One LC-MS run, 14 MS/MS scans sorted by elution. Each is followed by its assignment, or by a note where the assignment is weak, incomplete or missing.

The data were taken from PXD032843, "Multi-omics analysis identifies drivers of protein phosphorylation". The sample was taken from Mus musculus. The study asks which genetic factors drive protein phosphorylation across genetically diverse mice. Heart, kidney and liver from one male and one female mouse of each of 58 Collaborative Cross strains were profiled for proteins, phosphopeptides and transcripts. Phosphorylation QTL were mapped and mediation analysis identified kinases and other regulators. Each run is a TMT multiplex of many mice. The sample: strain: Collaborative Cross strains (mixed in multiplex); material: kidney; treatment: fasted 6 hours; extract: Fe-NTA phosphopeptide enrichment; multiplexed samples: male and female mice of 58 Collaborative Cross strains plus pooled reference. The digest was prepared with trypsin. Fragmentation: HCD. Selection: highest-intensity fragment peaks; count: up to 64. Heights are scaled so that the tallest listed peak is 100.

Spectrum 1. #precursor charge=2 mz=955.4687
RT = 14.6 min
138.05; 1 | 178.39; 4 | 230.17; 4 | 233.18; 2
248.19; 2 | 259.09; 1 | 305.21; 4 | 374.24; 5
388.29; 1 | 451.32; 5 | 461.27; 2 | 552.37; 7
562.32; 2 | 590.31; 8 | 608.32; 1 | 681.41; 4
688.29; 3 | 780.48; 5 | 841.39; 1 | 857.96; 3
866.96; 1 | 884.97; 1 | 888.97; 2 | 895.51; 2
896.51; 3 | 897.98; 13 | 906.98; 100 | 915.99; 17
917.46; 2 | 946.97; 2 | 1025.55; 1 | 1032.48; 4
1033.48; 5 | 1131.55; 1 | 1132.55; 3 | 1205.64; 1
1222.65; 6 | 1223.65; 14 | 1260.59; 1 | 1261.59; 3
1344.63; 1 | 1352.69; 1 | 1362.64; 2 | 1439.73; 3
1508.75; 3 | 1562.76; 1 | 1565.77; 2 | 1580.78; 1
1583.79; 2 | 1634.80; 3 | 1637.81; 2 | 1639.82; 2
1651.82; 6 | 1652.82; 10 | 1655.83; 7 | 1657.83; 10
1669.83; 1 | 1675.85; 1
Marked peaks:
- 451.32: y1
- 552.37: y2
- 681.41: y3
- 780.48: y4
- 895.51: y5
- 1222.65: y8
- 688.29: b3
- 461.27: b2-H3PO4
- 590.31: b3-H3PO4
- 917.46: b6-H3PO4
- 1032.48: b7-H3PO4
- 1131.55: b8-H3PO4
- 1260.59: b9-H3PO4
- 305.21: cleaved tag
Best match: [TMTpro]-S[Phospho]SEPTEDVETK[TMTpro], 0.90; alternatively [TMTpro]-SS[Phospho]EPTEDVETK[TMTpro], 0.05
The peaks do not settle the modification site.
Matched intensity: 18%

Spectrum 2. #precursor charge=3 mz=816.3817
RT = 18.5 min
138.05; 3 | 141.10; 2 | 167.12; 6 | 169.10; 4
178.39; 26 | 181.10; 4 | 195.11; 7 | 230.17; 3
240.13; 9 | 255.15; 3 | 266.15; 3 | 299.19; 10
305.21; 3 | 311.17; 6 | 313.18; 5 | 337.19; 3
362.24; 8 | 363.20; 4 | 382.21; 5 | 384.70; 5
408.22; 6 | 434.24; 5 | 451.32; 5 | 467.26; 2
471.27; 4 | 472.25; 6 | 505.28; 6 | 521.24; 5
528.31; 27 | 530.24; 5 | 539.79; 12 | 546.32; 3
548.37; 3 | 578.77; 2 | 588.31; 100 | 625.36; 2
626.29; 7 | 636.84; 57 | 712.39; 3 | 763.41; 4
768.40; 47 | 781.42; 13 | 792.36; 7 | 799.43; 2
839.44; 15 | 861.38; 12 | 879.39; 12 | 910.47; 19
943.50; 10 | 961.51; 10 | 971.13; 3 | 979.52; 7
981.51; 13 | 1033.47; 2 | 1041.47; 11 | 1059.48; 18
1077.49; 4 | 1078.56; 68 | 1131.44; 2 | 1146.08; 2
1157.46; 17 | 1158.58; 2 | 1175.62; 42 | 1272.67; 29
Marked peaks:
- 471.27: y4
- 768.40: y7
- 384.70: y7^2
- 839.44: y8
- 910.47: y9
- 981.51: y10
- 1078.56: y11
- 539.79: y11^2
- 1175.62: y12
- 588.31: y12^2
- 1272.67: y13
- 636.84: y13^2
- 362.24: b1
- 626.29: b3
- 255.15: y2-NH3
- 1158.58: y12-NH3
- 528.31: b3-H3PO4
- 625.36: b4-H3PO4
- 712.39: b5-H3PO4
- 792.36: b5-H2O
- 879.39: b6-H3PO4
- 1077.49: b8-H3PO4
- 1157.46: b8-H2O
- 141.10: internal PA-CO
- 167.12: internal PP-CO
- 169.10: internal PA
- 195.11: internal PP
- 240.13: internal PAA
- 266.15: internal PPA
- 311.17: internal PAAA
- 337.19: internal PPAA
- 363.20: internal PPPA
- 408.22: internal PPAAA
- 434.24: internal PPPAA
- 505.28: internal PPPAAA
- 305.21: cleaved tag
Best match: [TMTpro]-GPS[Phospho]PSS[Phospho]PTPPPAAAPAEQAPR, 0.80; alternatively [TMTpro]-GPS[Phospho]PSSPT[Phospho]PPPAAAPAEQAPR, 0.10; alternatively [TMTpro]-GPS[Phospho]PS[Phospho]SPTPPPAAAPAEQAPR, 0.10
The peaks do not settle the modification site.

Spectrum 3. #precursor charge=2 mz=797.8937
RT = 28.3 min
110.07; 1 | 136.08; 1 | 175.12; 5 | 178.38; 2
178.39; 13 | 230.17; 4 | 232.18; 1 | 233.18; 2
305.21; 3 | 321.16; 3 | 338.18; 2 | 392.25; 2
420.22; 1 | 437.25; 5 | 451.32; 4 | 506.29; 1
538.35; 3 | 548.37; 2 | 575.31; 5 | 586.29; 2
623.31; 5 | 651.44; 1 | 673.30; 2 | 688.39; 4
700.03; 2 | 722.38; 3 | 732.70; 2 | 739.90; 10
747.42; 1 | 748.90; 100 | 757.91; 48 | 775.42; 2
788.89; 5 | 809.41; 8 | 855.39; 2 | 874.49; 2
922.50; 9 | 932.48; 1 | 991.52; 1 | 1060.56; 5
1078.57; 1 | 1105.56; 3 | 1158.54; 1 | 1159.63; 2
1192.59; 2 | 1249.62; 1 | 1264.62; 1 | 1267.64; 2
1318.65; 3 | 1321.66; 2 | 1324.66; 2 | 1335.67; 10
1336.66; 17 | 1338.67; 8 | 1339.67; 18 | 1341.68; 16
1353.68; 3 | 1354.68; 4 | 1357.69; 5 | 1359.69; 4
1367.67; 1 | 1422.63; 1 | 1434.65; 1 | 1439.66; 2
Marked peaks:
- 175.12: y1
- 338.18: y2
- 437.25: y3
- 623.31: y5
- 722.38: y6
- 809.41: y7
- 922.50: y8
- 392.25: b1
- 506.29: b2
- 1158.54: b8
- 321.16: y2-NH3
- 420.22: y3-NH3
- 991.52: y9-H3PO4
- 1105.56: y10-H3PO4
- 575.31: b3-H3PO4
- 688.39: b4-H3PO4
- 775.42: b5-H3PO4
- 855.39: b5-H2O
- 874.49: b6-H3PO4
- 1060.56: b8-H3PO4
- 1159.63: b9-H3PO4
- 748.90: precursor-H3PO4^2
- 788.89: precursor-H2O^2
- 136.08: Imm-Y
- 305.21: cleaved tag
Best match: [TMTpro]-SNS[Phospho]ISVGEVYR, 0.99
Matched intensity: 47%

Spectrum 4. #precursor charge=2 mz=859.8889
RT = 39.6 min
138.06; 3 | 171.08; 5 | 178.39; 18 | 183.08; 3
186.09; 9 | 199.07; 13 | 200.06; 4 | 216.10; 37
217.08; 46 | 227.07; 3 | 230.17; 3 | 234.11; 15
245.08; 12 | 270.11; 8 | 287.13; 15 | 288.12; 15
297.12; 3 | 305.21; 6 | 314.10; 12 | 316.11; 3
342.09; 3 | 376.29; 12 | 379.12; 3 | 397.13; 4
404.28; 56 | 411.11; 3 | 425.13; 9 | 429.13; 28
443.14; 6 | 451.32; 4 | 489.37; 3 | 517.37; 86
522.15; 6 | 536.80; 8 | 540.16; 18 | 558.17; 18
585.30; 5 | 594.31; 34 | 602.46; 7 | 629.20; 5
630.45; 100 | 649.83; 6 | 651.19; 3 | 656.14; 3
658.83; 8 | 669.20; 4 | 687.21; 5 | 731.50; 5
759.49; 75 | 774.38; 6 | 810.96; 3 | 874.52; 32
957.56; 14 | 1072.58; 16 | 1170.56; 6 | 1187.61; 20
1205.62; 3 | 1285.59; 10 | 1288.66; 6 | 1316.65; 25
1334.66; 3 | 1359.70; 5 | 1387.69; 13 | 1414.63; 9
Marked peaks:
- 234.11: y2
- 404.28: b1
- 517.37: b2
- 630.45: b3
- 759.49: b4
- 874.52: b5
- 1170.56: b7
- 1285.59: b8
- 1414.63: b9
- 216.10: y2-H2O
- 217.08: y2-NH3
- 287.13: y3-H2O
- 288.12: y3-NH3
- 957.56: b6-H3PO4
- 1072.58: b7-H3PO4
- 1187.61: b8-H3PO4
- 1316.65: b9-H3PO4
- 1387.69: b10-H3PO4
- 376.29: a1
- 489.37: a2
- 602.46: a3
- 731.50: a4
- 186.09: internal AN
- 227.07: internal ED-H2O
- 245.08: internal ED
- 316.11: internal DEA
- 305.21: cleaved tag
Best match: [TMTpro]-VLIEDT[Phospho]DDEANT, 0.99
Matched intensity: 70%

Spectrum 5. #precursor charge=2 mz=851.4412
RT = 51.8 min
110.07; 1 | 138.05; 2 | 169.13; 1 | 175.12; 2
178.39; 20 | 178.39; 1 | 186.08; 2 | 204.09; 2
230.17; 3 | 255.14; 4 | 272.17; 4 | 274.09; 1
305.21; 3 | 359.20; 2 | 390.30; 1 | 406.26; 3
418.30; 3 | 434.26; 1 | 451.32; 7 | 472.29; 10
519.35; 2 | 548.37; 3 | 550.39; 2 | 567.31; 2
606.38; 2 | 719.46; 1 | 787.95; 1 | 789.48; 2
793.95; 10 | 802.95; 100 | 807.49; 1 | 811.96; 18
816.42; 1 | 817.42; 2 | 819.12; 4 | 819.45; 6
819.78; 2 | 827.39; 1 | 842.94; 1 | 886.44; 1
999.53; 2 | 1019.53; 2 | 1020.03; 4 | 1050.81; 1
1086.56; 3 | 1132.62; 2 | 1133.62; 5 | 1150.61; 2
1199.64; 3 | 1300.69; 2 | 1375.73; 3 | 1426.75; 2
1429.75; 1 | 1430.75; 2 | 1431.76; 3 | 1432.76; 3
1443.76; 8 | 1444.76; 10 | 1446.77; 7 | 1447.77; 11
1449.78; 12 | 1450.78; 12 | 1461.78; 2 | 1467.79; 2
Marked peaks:
- 175.12: y1
- 272.17: y2
- 359.20: y3
- 472.29: y4
- 816.42: y7
- 406.26: b1
- 519.35: b2
- 606.38: b3
- 719.46: b4
- 255.14: y2-NH3
- 1132.62: b8-H3PO4
- 305.21: cleaved tag
Best match: [TMTpro]-TLSIS[Phospho]TQDLSPR, 0.90
Matched intensity: 11%

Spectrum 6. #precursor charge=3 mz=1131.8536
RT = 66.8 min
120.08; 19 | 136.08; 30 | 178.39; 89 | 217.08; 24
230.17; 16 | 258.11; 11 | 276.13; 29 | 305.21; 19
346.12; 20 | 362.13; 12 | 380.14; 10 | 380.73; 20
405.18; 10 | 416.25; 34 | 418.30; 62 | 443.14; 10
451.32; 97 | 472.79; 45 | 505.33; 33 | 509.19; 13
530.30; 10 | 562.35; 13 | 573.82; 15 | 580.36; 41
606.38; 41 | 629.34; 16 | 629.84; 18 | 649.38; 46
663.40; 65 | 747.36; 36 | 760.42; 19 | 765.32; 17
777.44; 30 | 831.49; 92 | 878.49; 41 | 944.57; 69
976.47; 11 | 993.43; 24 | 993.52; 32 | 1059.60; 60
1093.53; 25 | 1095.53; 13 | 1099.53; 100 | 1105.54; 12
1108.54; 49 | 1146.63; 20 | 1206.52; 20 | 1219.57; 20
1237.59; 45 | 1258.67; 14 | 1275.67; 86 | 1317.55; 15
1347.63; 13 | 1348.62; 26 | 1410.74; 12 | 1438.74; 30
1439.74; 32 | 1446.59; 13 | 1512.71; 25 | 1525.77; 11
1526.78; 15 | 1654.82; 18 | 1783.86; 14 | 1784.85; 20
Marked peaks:
- 451.32: y1
- 580.36: y2
- 747.36: y3
- 976.47: y5
- 1206.52: y7
- 1317.55: y19^2
- 418.30: b1
- 505.33: b2
- 606.38: b3
- 663.40: b4
- 831.49: b6
- 944.57: b7
- 1059.60: b8
- 1146.63: b9
- 1275.67: b10
- 1438.74: b11
- 1525.77: b12
- 1654.82: b13
- 1783.86: b14
- 562.35: y2-H2O
- 649.38: y3-H3PO4
- 777.44: y4-H3PO4
- 878.49: y5-H3PO4
- 993.52: y6-H3PO4
- 1108.54: y7-H3PO4
- 1237.59: y8-H3PO4
- 1446.59: y9-NH3
- 1512.71: y10-H3PO4
- 1410.74: a11
- 217.08: internal SE
- 258.11: internal QE
- 276.13: internal FQ
- 346.12: internal SEE
- 362.13: internal SEY-H2O
- 380.14: internal SEY
- 405.18: internal EFQ
- 509.19: internal EYSE
- 120.08: Imm-F
- 136.08: Imm-Y
- 305.21: cleaved tag
- 1439.74: b11 isotope
- 1526.78: b12 isotope
- 1784.85: b14 isotope
Best match: [TMTpro]-LSTGPALDSEYSEEFQEDDTQS[Phospho]EK[TMTpro], 0.99
Matched intensity: 71%

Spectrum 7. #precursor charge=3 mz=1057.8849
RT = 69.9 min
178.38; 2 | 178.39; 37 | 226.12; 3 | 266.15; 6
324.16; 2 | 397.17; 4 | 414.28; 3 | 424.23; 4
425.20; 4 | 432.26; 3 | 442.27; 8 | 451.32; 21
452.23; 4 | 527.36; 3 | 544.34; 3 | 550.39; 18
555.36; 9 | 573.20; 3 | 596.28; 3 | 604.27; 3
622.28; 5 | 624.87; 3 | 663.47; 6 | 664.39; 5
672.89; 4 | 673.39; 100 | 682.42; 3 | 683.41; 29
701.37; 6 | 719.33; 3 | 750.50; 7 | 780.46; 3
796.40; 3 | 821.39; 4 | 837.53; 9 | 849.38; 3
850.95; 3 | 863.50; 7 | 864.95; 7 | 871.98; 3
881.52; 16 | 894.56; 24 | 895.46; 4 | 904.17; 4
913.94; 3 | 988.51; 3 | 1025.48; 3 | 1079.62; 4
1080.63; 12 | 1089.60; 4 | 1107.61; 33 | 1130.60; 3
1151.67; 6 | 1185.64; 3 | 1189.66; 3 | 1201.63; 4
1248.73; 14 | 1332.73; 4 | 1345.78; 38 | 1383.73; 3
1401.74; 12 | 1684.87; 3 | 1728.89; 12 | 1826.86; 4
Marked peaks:
- 451.32: y1
- 550.39: y2
- 663.47: y3
- 750.50: y4
- 837.53: y5
- 894.56: y6
- 1080.63: y7
- 1151.67: y8
- 1248.73: y9
- 624.87: y9^2
- 1345.78: y10
- 673.39: y10^2
- 442.27: b1
- 555.36: b2
- 683.41: b3
- 780.46: b4
- 881.52: b5
- 1107.61: b7
- 1332.73: b9
- 1826.86: b13
- 913.94: b13^2
- 664.39: y10-H2O^2
- 863.50: b5-H2O
- 432.26: b5-H2O^2
- 1089.60: b7-H2O
- 1401.74: b10-H3PO4
- 701.37: b10-H3PO4^2
- 1728.89: b13-H3PO4
- 864.95: b13-H3PO4^2
- 414.28: a1
- 527.36: a2
- 1079.62: a7
- 226.12: internal QP
- 266.15: internal PPA
- 324.16: internal PEP
- 425.20: internal PTPE
- 452.23: internal PPAW
- 596.28: internal PPAWGS
Best match: [TMTpro]-HLQPTPEPQS[Phospho]PTEPPAWGSSIVK[TMTpro], 0.99
Matched intensity: 80%

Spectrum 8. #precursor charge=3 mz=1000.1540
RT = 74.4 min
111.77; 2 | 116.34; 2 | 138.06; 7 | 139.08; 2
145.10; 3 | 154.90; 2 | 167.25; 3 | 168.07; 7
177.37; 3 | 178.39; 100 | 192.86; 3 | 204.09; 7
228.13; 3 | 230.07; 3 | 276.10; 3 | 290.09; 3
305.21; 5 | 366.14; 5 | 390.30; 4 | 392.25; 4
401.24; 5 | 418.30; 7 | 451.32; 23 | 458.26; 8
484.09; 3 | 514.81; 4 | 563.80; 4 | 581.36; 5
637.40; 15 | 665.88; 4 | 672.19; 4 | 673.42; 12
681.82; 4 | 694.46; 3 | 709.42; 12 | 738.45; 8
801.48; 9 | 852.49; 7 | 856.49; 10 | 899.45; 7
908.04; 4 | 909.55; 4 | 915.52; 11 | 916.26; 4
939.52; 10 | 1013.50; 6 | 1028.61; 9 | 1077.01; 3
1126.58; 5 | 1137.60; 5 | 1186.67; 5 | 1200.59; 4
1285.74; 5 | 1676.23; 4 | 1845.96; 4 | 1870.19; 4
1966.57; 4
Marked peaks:
- 451.32: y1
- 637.40: y2
- 738.45: y3
- 852.49: y4
- 939.52: y5
- 1200.59: y7
- 392.25: b1
- 899.45: b5
- 1013.50: b6
- 1126.58: b7
- 673.42: b4-H3PO4
- 801.48: b5-H3PO4
- 915.52: b6-H3PO4
- 1028.61: b7-H3PO4
- 1186.67: b9-H3PO4
- 1285.74: b10-H3PO4
- 305.21: cleaved tag
Best match: [TMTpro]-SVS[Phospho]IQNITGVGNDENM[Oxidation]SNTWK[TMTpro], 0.95
Matched intensity: 34%

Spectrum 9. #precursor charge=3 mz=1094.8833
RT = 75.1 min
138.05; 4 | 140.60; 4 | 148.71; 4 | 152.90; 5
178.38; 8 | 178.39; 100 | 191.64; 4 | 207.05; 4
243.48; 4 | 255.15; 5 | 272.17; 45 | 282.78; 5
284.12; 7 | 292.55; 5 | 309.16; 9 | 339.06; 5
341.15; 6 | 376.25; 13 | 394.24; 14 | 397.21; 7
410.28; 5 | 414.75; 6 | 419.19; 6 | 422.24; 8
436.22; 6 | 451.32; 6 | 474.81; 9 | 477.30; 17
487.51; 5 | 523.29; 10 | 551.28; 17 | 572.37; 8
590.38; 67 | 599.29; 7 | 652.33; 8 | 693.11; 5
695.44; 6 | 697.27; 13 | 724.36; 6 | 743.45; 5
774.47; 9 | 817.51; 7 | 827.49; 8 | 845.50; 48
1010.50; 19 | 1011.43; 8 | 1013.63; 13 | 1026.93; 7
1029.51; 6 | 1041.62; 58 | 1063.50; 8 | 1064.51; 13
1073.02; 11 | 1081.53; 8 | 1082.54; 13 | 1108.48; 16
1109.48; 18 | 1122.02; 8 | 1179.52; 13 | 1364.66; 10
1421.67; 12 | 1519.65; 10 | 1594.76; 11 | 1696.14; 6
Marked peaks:
- 272.17: y2
- 697.27: y7
- 1011.43: y11
- 1108.48: y12
- 1179.52: y13
- 1519.65: y17
- 376.25: b1
- 477.30: b2
- 590.38: b3
- 774.47: b5
- 845.50: b6
- 1041.62: b8
- 255.15: y2-NH3
- 599.29: y7-H3PO4
- 1010.50: y12-H3PO4
- 1081.53: y13-H3PO4
- 1364.66: y16-H3PO4
- 1421.67: y17-H3PO4
- 572.37: b3-H2O
- 827.49: b6-H2O
- 817.51: a6
- 1013.63: a8
- 284.12: internal PAD
- 309.16: internal PGPG
- 341.15: internal GPAD
- 397.21: internal PGLE
- 422.24: internal PGPGL
- 551.28: internal PGPGLE
- 1109.48: y12 isotope
Best match: [TMTpro]-ATLPSAPVPGPGLETAGPADAPSGAVSGGGS[Phospho]PR, 0.80; alternatively [TMTpro]-ATLPSAPVPGPGLETAGPADAPSGAVS[Phospho]GGGSPR, 0.10
The peaks do not settle the modification site.

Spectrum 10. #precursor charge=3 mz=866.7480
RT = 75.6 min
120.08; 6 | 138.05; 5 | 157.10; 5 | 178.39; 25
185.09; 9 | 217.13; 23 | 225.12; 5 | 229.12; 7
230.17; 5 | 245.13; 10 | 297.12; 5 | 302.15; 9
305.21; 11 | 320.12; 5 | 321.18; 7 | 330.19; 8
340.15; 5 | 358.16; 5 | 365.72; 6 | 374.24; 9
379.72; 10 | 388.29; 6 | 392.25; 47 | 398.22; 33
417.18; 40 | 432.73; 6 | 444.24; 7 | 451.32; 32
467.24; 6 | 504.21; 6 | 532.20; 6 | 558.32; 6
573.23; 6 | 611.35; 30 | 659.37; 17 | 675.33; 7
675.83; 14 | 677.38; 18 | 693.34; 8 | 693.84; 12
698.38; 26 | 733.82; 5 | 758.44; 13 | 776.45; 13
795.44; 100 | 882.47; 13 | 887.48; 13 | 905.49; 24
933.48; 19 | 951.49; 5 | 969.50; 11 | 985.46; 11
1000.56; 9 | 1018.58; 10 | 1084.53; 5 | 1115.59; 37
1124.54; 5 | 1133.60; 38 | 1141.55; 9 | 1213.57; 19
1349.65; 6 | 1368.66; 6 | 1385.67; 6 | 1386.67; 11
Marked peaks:
- 451.32: y1
- 611.35: y2
- 698.38: y3
- 795.44: y4
- 398.22: y4^2
- 882.47: y5
- 969.50: y6
- 1084.53: y7
- 1141.55: y8
- 1385.67: y10
- 693.34: y10^2
- 392.25: b1
- 985.46: b6
- 1213.57: b8
- 432.73: y5-H2O^2
- 951.49: y6-H2O
- 558.32: b3-H3PO4
- 659.37: b4-H3PO4
- 758.44: b5-H3PO4
- 887.48: b6-H3PO4
- 1000.56: b7-H3PO4
- 1115.59: b8-H3PO4
- 157.10: internal SP-CO
- 185.09: internal SP
- 217.13: internal PF-CO
- 229.12: internal VE
- 245.13: internal PF
- 302.15: internal PFG
- 320.12: internal FGD
- 340.15: internal ELD-H2O
- 358.16: internal ELD
- 417.18: internal DPFG
- 504.21: internal PFGDS
- 120.08: Imm-F
- 305.21: cleaved tag
- 693.84: y10^2 isotope
Best match: [TMTpro]-SPS[Phospho]TVELDPFGDSSPSC[Carbamidomethyl]K[TMTpro], 0.80; alternatively [TMTpro]-S[Phospho]PSTVELDPFGDSSPSC[Carbamidomethyl]K[TMTpro], 0.10; alternatively [TMTpro]-SPST[Phospho]VELDPFGDSSPSC[Carbamidomethyl]K[TMTpro], 0.05
The peaks do not settle the modification site.

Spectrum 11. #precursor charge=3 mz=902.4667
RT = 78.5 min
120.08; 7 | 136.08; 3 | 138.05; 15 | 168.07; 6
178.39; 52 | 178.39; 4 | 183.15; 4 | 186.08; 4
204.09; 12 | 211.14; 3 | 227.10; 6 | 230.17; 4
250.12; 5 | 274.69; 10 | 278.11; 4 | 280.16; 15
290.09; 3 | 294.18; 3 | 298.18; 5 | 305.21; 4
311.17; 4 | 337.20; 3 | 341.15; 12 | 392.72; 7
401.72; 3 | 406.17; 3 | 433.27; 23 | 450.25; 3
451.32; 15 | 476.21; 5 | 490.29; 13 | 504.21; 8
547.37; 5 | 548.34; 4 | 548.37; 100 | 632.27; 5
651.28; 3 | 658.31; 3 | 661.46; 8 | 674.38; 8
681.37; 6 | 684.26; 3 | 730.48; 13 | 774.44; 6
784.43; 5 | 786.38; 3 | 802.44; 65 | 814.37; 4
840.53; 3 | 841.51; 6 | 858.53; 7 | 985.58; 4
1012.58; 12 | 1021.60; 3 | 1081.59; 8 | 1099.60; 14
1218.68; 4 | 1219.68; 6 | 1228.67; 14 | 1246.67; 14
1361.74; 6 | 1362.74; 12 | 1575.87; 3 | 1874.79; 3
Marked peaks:
- 451.32: y1
- 548.37: y2
- 274.69: y2^2
- 661.46: y3
- 433.27: b1
- 490.29: b2
- 674.38: b4
- 802.44: b5
- 1012.58: b7
- 1099.60: b8
- 1246.67: b9
- 730.48: y4-H3PO4
- 858.53: y5-H3PO4
- 1021.60: y6-H3PO4
- 1361.74: y9-H3PO4
- 681.37: y9-H3PO4^2
- 784.43: b5-H2O
- 1081.59: b8-H2O
- 1228.67: b9-H2O
- 774.44: a5
- 1218.68: a9
- 183.15: internal PL-CO
- 211.14: internal PL
- 227.10: internal PE
- 250.12: internal NY-CO
- 278.11: internal NY
- 280.16: internal PLS-H2O
- 298.18: internal PLS
- 341.15: internal PEN
- 406.17: internal NYQ
- 504.21: internal PENY
- 632.27: internal PENYQ
- 120.08: Imm-F
- 136.08: Imm-Y
- 305.21: cleaved tag
Best match: [TMTpro]-QGPSQPLSFPENYQS[Phospho]LPK[TMTpro], 0.99
Matched intensity: 70%

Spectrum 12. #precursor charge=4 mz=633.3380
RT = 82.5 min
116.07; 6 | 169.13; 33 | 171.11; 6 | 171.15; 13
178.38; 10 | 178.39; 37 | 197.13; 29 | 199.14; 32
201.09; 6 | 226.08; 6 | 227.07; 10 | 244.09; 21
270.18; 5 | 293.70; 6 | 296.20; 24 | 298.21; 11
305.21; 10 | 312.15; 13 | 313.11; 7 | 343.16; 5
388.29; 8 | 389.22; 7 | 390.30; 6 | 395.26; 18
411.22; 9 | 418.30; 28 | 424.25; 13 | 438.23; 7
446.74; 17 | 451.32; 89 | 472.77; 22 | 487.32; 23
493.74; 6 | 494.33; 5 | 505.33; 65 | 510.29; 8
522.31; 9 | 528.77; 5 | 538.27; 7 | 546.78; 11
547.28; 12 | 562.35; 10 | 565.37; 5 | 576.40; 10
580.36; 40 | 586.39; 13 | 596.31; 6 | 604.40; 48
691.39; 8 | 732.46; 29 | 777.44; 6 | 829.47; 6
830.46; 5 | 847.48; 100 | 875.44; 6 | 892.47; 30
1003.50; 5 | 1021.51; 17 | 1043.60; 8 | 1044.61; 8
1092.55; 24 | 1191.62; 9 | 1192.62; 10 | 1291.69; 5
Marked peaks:
- 451.32: y1
- 580.36: y2
- 418.30: b1
- 505.33: b2
- 604.40: b3
- 732.46: b4
- 847.48: b5
- 1043.60: b7
- 562.35: y2-H2O
- 691.39: y3-NH3
- 777.44: y4-H3PO4
- 389.22: y4-H3PO4^2
- 892.47: y5-H3PO4
- 446.74: y5-H3PO4^2
- 1021.51: y6-H3PO4
- 1092.55: y7-H3PO4
- 546.78: y7-H3PO4^2
- 1191.62: y8-H3PO4
- 596.31: y8-H3PO4^2
- 487.32: b2-H2O
- 586.39: b3-H2O
- 829.47: b5-H2O
- 830.46: b5-NH3
- 390.30: a1
- 576.40: a3
- 169.13: internal PV-CO
- 171.11: internal VA
- 171.15: internal VV-CO
- 197.13: internal PV
- 199.14: internal VV
- 201.09: internal AE
- 244.09: internal QD
- 270.18: internal VVA
- 296.20: internal PVV
- 298.21: internal VVV
- 312.15: internal DPV
- 343.16: internal VQD
- 395.26: internal PVVV
- 411.22: internal DPVV
- 494.33: internal PVVVV
- 565.37: internal PVVVVA
- 305.21: cleaved tag
- 547.28: y7-H3PO4^2 isotope
- 1044.61: b7 isotope
- 1192.62: y8-H3PO4 isotope
Best match: [TMTpro]-LSVQDPVVVVAEDS[Phospho]QEK[TMTpro], 0.99
Matched intensity: 83%

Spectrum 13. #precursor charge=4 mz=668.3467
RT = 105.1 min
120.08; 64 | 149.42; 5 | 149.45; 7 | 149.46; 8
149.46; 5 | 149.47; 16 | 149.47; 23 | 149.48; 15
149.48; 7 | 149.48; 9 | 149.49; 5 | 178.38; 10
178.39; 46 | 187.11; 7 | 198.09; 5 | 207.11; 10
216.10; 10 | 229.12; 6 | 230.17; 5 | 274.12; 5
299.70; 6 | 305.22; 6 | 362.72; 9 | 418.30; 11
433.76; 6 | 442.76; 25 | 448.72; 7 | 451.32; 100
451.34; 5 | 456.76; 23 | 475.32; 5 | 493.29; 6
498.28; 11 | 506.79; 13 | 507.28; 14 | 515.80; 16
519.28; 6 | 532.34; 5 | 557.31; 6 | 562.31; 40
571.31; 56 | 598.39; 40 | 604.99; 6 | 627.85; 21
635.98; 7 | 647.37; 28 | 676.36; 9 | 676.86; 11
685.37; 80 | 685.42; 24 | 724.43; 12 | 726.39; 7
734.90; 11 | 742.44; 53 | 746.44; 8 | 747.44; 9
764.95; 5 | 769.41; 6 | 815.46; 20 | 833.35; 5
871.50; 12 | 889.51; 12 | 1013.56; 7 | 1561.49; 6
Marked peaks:
- 451.32: y1
- 598.39: y2
- 299.70: y2^2
- 685.42: y3
- 742.44: y4
- 889.51: y5
- 418.30: b1
- 475.32: b2
- 532.34: b3
- 647.37: b4
- 746.44: b5
- 724.43: y4-H2O
- 362.72: y4-H2O^2
- 871.50: y5-H2O
- 815.46: b6-H3PO4
- 1013.56: b8-H3PO4
- 187.11: internal VS
- 198.09: internal SQ-H2O
- 216.10: internal SQ
- 229.12: internal ID
- 120.08: Imm-F
- 305.22: cleaved tag
Best match: [TMTpro]-LGGDVS[Phospho]PTQIDVSQFGSFK[TMTpro], 0.99
Matched intensity: 43%

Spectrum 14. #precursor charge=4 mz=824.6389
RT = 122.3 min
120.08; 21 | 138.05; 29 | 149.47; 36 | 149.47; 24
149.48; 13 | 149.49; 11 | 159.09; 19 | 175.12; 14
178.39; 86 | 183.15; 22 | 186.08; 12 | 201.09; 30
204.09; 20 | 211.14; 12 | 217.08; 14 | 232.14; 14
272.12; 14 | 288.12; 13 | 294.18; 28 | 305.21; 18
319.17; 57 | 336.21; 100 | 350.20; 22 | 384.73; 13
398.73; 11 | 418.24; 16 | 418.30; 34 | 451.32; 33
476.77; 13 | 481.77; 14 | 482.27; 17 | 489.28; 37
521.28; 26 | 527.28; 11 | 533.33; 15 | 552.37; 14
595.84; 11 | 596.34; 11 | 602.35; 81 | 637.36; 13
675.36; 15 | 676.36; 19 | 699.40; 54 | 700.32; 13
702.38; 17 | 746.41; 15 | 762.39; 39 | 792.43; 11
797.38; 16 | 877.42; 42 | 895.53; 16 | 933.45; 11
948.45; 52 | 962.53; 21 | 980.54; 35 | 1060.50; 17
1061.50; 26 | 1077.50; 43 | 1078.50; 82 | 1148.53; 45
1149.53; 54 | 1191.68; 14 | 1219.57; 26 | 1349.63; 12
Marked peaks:
- 175.12: y1
- 232.14: y2
- 319.17: y3
- 418.24: y4
- 489.28: y5
- 675.36: y6
- 762.39: y7
- 877.42: y8
- 948.45: y9
- 1077.50: y10
- 1148.53: y11
- 1219.57: y12
- 418.30: b1
- 533.33: b2
- 700.32: b3
- 797.38: b4
- 602.35: b3-H3PO4
- 699.40: b4-H3PO4
- 980.54: b7-H3PO4
- 1060.50: b7-H2O
- 183.15: internal PI-CO
- 201.09: internal EA
- 211.14: internal PI
- 217.08: internal SE
- 272.12: internal EAA
- 288.12: internal EAS
- 159.09: Imm-W
- 305.21: cleaved tag
- 1149.53: y11 isotope
Best match: [TMTpro]-LDS[Phospho]PPPSPITEASEAAEAAEADSWAVSGR, 0.99
Matched intensity: 51%